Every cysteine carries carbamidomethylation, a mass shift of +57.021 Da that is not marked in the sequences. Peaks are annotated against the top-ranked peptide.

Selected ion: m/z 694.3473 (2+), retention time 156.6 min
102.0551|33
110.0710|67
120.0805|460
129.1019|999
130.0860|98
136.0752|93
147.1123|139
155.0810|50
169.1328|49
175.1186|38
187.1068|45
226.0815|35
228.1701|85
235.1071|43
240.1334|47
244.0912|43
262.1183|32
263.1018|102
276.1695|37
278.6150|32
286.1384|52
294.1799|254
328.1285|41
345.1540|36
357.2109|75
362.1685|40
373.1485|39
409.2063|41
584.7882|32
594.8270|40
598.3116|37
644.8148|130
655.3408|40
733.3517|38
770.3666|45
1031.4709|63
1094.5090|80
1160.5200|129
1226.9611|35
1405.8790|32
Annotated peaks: 102.0551: immonium E, 120.0805: immonium F, 129.1019: y1-H2O, 130.0860: y1-NH3, 147.1123: y1, 226.0815: int EN-H2O, 228.1701: b2, 235.1071: int FD-CO, 244.0912: int EN, 262.1183: int NF, 263.1018: int FD, 276.1695: y2-H2O, 294.1799: y2, 357.2109: b3, 362.1685: int FDV, 409.2063: y3, 644.8148: y10++, 655.3408: y5, 733.3517: b6, 770.3666: y6, 1031.4709: y8, 1094.5090: b9, 1160.5200: y9
Top hit: VKENFDVFDFK 0.99
Elemental formula: C66H94N14O19
Monoisotopic mass: 1386.6820 Da
Error: -1.4 ppm
Explained intensity: 80%
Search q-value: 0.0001

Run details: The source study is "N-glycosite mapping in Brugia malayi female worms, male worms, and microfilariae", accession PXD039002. Origin (species): Brugia malayi. Conditions of this sample: material: whole worms; time: adult male; treatment: PNGase F deglycosylation in 18O water; extract: total tryptic peptides (no enrichment). The protein sample was treated with trypsin for digestion. Spectra were acquired on Q Exactive.